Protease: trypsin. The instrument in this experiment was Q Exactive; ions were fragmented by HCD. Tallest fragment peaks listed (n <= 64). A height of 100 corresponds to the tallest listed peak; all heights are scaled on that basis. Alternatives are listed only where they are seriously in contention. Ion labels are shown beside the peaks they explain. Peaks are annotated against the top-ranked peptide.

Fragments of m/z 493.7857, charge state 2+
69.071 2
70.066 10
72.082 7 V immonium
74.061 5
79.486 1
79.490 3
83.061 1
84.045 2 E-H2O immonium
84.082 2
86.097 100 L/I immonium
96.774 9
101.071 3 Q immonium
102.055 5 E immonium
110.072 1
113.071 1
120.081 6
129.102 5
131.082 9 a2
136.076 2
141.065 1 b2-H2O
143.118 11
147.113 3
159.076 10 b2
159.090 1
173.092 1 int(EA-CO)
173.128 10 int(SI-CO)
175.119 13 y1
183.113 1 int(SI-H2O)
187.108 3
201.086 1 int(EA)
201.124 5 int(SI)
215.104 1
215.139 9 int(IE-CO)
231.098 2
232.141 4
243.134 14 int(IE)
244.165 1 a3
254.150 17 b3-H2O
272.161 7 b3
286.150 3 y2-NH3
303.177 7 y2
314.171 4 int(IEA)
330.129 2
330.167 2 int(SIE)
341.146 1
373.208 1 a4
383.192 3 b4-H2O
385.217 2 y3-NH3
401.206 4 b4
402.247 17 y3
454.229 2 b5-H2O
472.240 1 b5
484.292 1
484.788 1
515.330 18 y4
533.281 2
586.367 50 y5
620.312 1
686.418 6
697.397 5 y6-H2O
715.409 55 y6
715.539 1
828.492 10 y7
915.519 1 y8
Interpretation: ASIEALVQR (very strong)
Mods: none; Chemical formula: C42H75N13O14; Error: +1.2 ppm; Matched intensity: 82%; Backbone bonds with an ion: 8 of 8; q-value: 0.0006; Precursor neutral mass: 985.557 Da; Order taken from the database: none